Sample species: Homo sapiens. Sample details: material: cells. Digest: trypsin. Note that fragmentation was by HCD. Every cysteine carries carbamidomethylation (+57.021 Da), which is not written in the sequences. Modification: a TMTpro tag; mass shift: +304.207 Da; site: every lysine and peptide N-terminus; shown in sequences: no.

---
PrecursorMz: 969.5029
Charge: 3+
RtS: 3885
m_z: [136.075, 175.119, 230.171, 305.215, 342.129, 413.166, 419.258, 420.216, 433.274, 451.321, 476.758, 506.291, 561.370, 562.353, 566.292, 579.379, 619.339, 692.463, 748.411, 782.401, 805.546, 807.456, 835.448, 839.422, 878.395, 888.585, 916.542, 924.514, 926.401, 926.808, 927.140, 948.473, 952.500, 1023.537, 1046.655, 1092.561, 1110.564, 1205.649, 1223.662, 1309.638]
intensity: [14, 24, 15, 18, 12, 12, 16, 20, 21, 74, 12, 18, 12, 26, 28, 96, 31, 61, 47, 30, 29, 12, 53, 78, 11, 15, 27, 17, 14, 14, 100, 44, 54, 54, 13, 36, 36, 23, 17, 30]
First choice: QGEYGLASICNGGGGASAM[Oxidation]LIQK
How sure: 99%
Calculated monoisotopic mass: 2905.4923 Da | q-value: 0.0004 | Protein match: Acetyl-CoA acetyltransferase, mitochondrial (ACAT1, P24752) | Species: Homo sapiens | Measured neutral mass: 2905.487 Da
Peak labels:
* 451.321 = y(1)
* 579.379 = y(2)
* 692.463 = y(3)
* 805.546 = y(4)
* 433.274 = b(1)
* 619.339 = b(3)
* 782.401 = b(4)
* 839.422 = b(5)
* 952.500 = b(6)
* 1023.537 = b(7)
* 1110.564 = b(8)
* 1223.662 = b(9)
* 561.370 = y(2)-H2O
* 562.353 = y(2)-NH3
* 888.585 = y(5)-CH4SO
* 1046.655 = y(7)-CH4SO
* 1092.561 = b(8)-H2O
* 1205.649 = b(9)-H2O
* 924.514 = a(6)
* 136.075 = Y immonium
* 305.215 = intact tag